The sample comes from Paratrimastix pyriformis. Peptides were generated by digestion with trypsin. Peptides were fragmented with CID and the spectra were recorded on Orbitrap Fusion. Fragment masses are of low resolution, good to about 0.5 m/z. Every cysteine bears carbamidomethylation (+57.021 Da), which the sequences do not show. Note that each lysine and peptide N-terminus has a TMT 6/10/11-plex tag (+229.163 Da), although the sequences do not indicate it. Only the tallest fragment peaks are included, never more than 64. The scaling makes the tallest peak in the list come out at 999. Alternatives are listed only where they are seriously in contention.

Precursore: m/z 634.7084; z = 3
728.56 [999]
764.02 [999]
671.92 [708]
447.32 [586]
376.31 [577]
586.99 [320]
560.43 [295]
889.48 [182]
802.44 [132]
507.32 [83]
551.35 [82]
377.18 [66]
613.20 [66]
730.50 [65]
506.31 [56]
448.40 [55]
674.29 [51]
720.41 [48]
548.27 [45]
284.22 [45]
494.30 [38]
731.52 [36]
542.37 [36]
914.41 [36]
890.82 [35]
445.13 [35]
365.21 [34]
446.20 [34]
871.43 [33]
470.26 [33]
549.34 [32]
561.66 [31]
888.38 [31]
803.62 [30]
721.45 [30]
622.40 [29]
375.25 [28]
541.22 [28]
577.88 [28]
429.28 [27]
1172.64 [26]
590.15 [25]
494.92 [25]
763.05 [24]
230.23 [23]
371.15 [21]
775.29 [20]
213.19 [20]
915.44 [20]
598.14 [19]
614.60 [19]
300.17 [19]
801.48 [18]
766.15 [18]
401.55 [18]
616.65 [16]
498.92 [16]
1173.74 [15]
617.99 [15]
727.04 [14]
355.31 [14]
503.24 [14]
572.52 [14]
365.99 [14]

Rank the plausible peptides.
YLPAGASPDAVAIAK
ID confidence: 0.99
Not ruled out: n/a

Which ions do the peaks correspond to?
365.21 is a1+; 376.31 is y1+; 377.18 is y1+ isotope; 429.28 is y2-H2O+; 447.32 is y2+; 448.40 is y2+ isotope; 506.31 is b2+; 507.32 is y8++; 560.43 is y3+; 586.99 is b10++; 671.92 is b12++; 674.29 is b4+; 728.56 is b13++; 730.50 is y5+; 764.02 is b14++; 802.44 is b6+; 803.62 is b6+ isotope; 889.48 is b7+; 1172.64 is b10+; 1173.74 is b10+ isotope

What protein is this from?
von Willebrand factor type A domain (PAPYR_1358, A0ABQ8USR7), residues 182 to 196.

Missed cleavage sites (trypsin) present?
Zero missed sites.

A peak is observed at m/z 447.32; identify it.
m/z 447.32 is labelled y2+, which refers to the last 2 residues (AK), charge 1+.